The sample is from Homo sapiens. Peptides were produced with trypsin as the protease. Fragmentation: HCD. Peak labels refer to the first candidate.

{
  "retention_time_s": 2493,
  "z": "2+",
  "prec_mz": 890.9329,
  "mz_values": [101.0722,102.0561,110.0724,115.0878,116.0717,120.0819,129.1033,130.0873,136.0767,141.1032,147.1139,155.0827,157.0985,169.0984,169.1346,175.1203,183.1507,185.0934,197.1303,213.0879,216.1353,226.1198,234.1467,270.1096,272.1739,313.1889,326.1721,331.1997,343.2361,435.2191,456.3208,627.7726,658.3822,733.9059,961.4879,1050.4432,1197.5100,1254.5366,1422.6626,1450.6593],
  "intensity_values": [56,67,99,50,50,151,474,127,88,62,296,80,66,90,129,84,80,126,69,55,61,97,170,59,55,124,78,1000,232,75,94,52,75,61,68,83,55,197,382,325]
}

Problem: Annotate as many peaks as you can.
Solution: 147.1139 is y1 +K, 234.1467 is y2 +S, 331.1997 is y3 +P, 435.2191 is b3 +MFR, 1050.4432 is b8, 1197.5100 is b9 +F, 1254.5366 is b10 +G, 627.7726 is b10^2, 1450.6593 is b12 +PV, 129.1033 is y1-H2O, 130.0873 is y1-NH3, 216.1353 is y2-H2O, 313.1889 is y3-H2O, 1422.6626 is a12, 155.0827 is internal GP, 157.0985 is internal PS-CO, 169.1346 is internal PV-CO, 185.0934 is internal PS, 197.1303 is internal PV, 102.0561 is immonium E, 120.0819 is immonium F

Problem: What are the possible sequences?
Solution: MFRPMEEEFGPVPSK - 0.99